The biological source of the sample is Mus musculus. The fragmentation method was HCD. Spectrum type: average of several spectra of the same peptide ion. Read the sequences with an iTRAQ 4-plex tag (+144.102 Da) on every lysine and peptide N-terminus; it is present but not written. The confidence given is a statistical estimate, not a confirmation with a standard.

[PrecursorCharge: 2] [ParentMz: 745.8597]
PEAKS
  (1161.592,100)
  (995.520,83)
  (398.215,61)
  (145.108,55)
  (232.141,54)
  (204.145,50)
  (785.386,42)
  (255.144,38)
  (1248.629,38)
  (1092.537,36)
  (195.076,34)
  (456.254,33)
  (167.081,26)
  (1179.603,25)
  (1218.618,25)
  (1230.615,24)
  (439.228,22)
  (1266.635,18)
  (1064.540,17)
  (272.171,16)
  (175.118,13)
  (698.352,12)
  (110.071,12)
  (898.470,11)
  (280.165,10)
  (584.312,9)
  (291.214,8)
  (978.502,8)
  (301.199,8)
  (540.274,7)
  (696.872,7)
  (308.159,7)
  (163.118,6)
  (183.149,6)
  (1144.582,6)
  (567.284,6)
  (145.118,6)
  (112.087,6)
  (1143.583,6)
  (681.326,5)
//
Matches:
* SPS(+79.97)PISNQPSPR (prob. 98%)
PTMs: phosphorylation on S3
Matched intensity: 72%
Protein match: TGF-beta-activated kinase 1 and MAP3K7-binding protein 3 (Tab3, Q571K4)
Location: 387-398
Organism: Mus musculus
Order not shown by the fragments: P2-S3, P9-S10
Fragment assignments:
imm. R-NH3	112.087
cleaved tag	145.108
y1+	175.118
a1+	204.145
b1+	232.141
y2-NH3+	255.144
y2+	272.171
a2+	301.199
b3-H3PO4+	398.215
y4-NH3+	439.228
y4+	456.254
int(PISNQ)	540.274
y5-NH3+	567.284
y5+	584.312
y6-NH3+	681.326
prec-H3PO4++	696.872
y6+	698.352
y7+	785.386
y8+	898.470
y9-NH3+	978.502
y9+	995.520
y10-H3PO4+	1064.540
y11-H3PO4+	1161.592
b11-H3PO4+	1218.618